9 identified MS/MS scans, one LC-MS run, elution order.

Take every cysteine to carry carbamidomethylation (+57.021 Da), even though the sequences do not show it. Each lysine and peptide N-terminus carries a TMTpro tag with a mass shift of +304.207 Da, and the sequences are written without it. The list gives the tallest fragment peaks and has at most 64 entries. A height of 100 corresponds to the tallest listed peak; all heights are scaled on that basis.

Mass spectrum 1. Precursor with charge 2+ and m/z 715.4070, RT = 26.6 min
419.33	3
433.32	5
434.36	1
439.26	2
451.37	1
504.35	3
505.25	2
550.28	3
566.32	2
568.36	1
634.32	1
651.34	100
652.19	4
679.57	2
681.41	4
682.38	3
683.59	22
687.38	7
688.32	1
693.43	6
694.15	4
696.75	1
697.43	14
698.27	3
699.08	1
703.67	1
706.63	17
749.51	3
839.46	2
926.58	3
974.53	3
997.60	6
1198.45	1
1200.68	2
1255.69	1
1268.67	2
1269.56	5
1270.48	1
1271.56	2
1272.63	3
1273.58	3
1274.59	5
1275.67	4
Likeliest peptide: QASGTPQPALR
Confidence: high, 90%
Modifications: only the fixed ones | Elemental formula: C55[13C]7H105N17[15N]2O19
Explained peaks: y6 = 681.41, y8 +GT = 839.46, y9 +S = 926.58, y10 +A = 997.60, b1 +Q = 433.32, b2 +A = 504.35, b5 +SGT = 749.51, b7 +PQ = 974.53, precursor-H2O(2+) = 706.63, b1+i = 434.36

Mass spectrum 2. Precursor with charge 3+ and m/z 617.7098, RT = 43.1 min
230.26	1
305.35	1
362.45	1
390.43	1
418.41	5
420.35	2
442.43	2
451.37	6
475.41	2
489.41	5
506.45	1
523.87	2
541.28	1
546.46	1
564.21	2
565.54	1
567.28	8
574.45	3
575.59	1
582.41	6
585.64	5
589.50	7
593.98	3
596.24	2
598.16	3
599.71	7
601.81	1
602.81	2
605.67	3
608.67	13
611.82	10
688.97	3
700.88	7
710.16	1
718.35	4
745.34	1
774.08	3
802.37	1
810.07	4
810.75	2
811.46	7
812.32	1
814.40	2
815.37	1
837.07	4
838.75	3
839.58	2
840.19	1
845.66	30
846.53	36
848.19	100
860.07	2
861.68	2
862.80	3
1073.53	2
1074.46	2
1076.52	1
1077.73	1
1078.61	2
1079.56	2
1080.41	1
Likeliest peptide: GINESYKK
Confidence: high, 90%
Modifications: only the fixed ones | Elemental formula: C65[13C]21H142N14[15N]6O23
Explained peaks: y1 +K = 451.37, y3(2+) +YK = 523.87, y4(2+) +S = 567.28, y6(2+) +NE = 688.97, b3 +GIN = 589.50, b4 +E = 718.35, b7(2+) +SYK = 700.88, precursor-H2O(3+) = 611.82

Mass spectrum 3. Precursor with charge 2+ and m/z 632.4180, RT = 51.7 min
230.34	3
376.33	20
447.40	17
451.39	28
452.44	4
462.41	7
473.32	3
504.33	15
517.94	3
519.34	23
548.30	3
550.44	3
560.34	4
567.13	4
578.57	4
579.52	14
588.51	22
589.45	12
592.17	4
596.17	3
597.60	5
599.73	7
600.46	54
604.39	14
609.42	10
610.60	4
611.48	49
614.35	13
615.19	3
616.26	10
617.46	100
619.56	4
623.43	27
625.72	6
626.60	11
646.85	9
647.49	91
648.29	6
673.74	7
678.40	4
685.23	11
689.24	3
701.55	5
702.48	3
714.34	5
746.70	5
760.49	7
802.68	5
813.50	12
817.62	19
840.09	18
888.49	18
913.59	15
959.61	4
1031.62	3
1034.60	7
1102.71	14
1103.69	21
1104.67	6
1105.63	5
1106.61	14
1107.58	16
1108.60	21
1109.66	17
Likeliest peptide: AAGLPVK
Confidence: very high, 99%
Modifications: only the fixed ones | Elemental formula: C46[13C]14H104N10[15N]4O14
Explained peaks: y1 +K = 451.39, y2 +V = 550.44, y3 +P = 647.49, y5 +GL = 817.62, b1 +A = 376.33, b2 +A = 447.40, b3 +G = 504.33, b4 +L = 617.46, b6 +PV = 813.50, precursor-H2O(2+) = 623.43, y1+i = 452.44

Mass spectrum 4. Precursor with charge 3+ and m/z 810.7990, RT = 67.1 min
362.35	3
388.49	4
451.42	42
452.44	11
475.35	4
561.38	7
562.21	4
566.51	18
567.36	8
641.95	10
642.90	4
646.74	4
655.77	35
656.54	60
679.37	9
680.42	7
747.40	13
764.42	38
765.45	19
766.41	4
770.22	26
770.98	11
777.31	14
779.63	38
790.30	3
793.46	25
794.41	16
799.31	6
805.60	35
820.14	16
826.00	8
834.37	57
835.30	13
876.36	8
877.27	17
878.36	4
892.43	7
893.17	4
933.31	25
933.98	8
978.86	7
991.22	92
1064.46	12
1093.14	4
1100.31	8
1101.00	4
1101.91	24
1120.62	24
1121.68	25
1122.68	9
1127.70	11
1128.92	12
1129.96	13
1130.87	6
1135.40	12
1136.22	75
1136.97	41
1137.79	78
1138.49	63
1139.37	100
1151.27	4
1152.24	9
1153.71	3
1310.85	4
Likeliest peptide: GLSSDNKPMVNLDK
Confidence: very high, 99%
Modifications: only the fixed ones | Elemental formula: C87[13C]21H183N21[15N]6O32S
Explained peaks: y1 +K = 451.42, y3 +LD = 679.37, y4 +N = 793.46, y5 +V = 892.43, y7 +PM = 1120.62, y8(2+) +K = 777.31, y9(2+) +N = 834.37, b1 +G = 362.35, b2 +L = 475.35, b5 +SSD = 764.42, b7 +NK = 1310.85, b7(2+) = 655.77, b9(2+) +PM = 770.22, b11(2+) +VN = 876.36, b12(2+) +L = 933.31, y1+i = 452.44, b5+i = 765.45, y4+i = 794.41

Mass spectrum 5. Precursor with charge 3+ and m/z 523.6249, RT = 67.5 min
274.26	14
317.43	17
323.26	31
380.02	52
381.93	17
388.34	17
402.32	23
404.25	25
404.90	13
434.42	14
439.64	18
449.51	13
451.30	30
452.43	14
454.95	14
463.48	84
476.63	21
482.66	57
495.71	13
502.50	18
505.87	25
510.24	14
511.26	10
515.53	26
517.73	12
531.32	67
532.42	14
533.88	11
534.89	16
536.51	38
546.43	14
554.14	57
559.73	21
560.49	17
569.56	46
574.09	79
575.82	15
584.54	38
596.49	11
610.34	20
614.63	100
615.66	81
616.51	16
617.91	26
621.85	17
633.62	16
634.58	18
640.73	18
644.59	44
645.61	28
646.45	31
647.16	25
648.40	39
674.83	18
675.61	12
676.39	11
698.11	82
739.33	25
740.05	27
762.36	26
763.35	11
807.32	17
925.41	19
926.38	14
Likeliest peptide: QSLEYLEQVR
Confidence: very high, 99%
Modifications: only the fixed ones | Elemental formula: C63[13C]7H114N16[15N]2O22
Explained peaks: y2 +VR = 274.26, y3 +Q = 402.32, y4 +E = 531.32, y5 +L = 644.59, y6 +Y = 807.32, y6(2+) = 404.25, b4 = 762.36, b5 +Y = 925.41, b5(2+) = 463.48, b7(2+) +LE = 584.54, b8(2+) +Q = 648.40, b9(2+) +V = 698.11, y4+i = 532.42, b4+i = 763.35, b5+i = 926.38

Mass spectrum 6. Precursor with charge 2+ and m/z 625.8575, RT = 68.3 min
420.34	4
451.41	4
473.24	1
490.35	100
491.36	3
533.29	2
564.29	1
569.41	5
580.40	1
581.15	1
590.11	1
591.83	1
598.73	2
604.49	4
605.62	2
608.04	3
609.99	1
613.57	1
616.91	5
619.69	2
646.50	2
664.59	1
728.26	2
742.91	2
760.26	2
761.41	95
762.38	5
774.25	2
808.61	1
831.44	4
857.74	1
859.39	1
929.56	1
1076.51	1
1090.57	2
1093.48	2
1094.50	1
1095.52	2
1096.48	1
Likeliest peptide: DIIDPAFR
Confidence: very high, 98%
Modifications: only the fixed ones | Elemental formula: C51[13C]7H92N12[15N]2O16
Explained peaks: y4 = 490.35, y7 +IID = 831.44, b1 +D = 420.34, b4 +IID = 761.41, precursor-H2O(2+) = 616.91, y4+i = 491.36, b4+i = 762.38

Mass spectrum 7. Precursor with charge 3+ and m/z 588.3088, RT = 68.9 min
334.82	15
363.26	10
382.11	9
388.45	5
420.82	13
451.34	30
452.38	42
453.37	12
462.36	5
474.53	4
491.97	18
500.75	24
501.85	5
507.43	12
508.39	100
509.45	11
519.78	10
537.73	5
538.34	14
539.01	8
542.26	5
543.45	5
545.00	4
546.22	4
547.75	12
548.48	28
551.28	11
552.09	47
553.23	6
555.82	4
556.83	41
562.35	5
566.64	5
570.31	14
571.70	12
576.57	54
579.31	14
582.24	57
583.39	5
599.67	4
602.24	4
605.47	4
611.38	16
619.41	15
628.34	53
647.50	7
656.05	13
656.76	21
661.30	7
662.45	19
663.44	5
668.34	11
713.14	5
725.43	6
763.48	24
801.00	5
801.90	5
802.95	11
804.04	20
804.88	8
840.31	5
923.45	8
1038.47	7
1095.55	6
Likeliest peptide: FPLTCDGCGK
Confidence: very high, 99%
Modifications: only the fixed ones | Elemental formula: C64[13C]14H125N15[15N]4O22S2
Explained peaks: y1 +K = 451.34, y2 +G = 508.39, y3 +C = 668.34, y3(2+) = 334.82, y4 +G = 725.43, y4(2+) = 363.26, y5 +D = 840.31, y5(2+) = 420.82, y6(2+) +C = 500.75, y7(2+) +T = 551.28, b1 +F = 452.38, b3 +PL = 662.45, b4 +T = 763.48, b5 +C = 923.45, b5(2+) = 462.36, b6 +D = 1038.47, b6(2+) = 519.78, b7 +G = 1095.55, b7(2+) = 548.48, b8(2+) +C = 628.34, y6-H2O(2+) = 491.97, b8-H2O(2+) = 619.41, b9(2+) or y9(2+) = 656.76, precursor-H2O(3+) = 582.24, b1+i = 453.37, y2+i = 509.45, b3+i = 663.44

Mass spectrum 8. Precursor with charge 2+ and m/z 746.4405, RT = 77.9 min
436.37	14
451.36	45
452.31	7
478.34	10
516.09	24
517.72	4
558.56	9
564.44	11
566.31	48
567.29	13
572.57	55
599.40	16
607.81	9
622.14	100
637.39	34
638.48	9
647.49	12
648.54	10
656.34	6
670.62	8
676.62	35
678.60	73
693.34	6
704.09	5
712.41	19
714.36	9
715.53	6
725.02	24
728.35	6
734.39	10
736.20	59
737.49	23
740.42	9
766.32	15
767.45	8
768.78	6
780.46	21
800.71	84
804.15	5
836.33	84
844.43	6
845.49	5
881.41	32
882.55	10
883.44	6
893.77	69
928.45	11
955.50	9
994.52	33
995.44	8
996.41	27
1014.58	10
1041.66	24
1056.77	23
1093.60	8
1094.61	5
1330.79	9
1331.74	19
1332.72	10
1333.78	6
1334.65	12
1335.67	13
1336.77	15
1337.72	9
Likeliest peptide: MYISELK
Confidence: very high, 99%
Modifications: only the fixed ones | Elemental formula: C56[13C]14H116N10[15N]4O18S
Explained peaks: y1 +K = 451.36, y2 +L = 564.44, y3 +E = 693.34, y4 +S = 780.46, y5 +I = 893.77, y6 +Y = 1056.77, b1 +M = 436.37, b2 +Y = 599.40, b3 +I = 712.41, b5 +SE = 928.45, b6 +L = 1041.66, precursor-H2O(2+) = 737.49, y1+i = 452.31

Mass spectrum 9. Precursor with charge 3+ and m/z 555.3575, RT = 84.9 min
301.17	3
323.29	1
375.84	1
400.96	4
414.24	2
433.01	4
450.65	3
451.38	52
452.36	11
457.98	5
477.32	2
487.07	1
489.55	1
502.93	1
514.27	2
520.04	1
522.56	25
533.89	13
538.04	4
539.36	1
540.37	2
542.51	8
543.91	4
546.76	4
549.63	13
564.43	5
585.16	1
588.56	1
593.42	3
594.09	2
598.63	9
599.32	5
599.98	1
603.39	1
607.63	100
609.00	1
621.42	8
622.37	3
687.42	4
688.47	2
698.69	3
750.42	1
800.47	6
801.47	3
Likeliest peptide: AVIVLNEGIK
Confidence: very high, 99%
Modifications: only the fixed ones | Elemental formula: C64[13C]14H136N14[15N]4O20
Explained peaks: y1 +K = 451.38, y2 +I = 564.43, y3 +G = 621.42, y5(2+) +NE = 433.01, b4 = 687.42, b5 +L = 800.47, b5(2+) = 400.96, b6(2+) +N = 457.98, b7(2+) +E = 522.56, b9(2+) +GI = 607.63, b9-H2O(2+) = 598.63, precursor-H2O(3+) = 549.63, y1+i = 452.36, y3+i = 622.37, b4+i = 688.47, b5+i = 801.47

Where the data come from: Organism of origin: Homo sapiens. The study maps ERK-dependent protein and phosphosite changes in KRAS mutant pancreatic cancer cell lines treated with the selective ERK1/2 inhibitor SCH772984 or DMSO for 1 and 24 h. Each cell line forms one TMTpro 16-plex set (quadruplicates per condition and time), fractionated by high-pH reversed phase and analysed for global proteome and Fe-NTA/TiO2-enriched phosphoproteome. Recorded for this sample: material: cultured cells; health: pancreatic ductal adenocarcinoma (KRAS mutant); extract: total peptides (global proteome); multiplexed conditions: SCH772984 1 uM vs vehicle (DMSO), 1 h and 24 h; fraction: 15. For digestion, trypsin was used. Spectra were recorded on Orbitrap Fusion Lumos using CID fragmentation. Fragment m/z values are accurate only to about 0.5.